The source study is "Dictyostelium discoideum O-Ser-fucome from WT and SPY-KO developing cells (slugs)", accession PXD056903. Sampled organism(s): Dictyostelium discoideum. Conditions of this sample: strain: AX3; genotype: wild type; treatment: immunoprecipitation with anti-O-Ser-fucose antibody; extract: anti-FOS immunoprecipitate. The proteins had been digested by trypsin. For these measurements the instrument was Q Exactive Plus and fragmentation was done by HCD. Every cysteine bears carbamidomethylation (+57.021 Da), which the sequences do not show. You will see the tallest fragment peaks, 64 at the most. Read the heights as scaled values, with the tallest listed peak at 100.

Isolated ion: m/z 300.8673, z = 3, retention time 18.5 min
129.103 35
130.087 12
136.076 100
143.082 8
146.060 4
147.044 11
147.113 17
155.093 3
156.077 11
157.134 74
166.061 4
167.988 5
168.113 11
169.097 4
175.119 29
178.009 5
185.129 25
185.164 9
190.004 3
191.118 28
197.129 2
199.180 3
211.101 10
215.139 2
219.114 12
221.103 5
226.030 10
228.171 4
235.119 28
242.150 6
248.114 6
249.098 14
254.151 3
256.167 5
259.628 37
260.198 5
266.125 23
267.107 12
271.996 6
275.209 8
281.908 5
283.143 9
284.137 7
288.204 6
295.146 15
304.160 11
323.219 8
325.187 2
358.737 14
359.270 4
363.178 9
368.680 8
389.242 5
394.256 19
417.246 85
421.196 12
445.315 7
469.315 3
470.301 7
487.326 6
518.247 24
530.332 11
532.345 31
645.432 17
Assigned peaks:
y1 +K: 147.113
y2 +K: 275.209
y4 +AV: 445.315
y5 +S: 532.345
y6 +L: 645.432
y6++: 323.219
y7++ +A: 358.737
y8++ +A: 394.256
b2 +IA: 185.129
b3 +A: 256.167
y1-H2O: 129.103
y1-NH3: 130.087
a2: 157.134
a3: 228.171
Sequences that fit:
  IAALSAVKK (high)
Mods: none
Chemical formula: C41H77N11O11
Explained intensity: 30%
Bonds covered: 7 of 8
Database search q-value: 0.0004
Species: Dictyostelium discoideum
Neutral mass: 899.580 Da
Residues the ladder does not order: A6-V7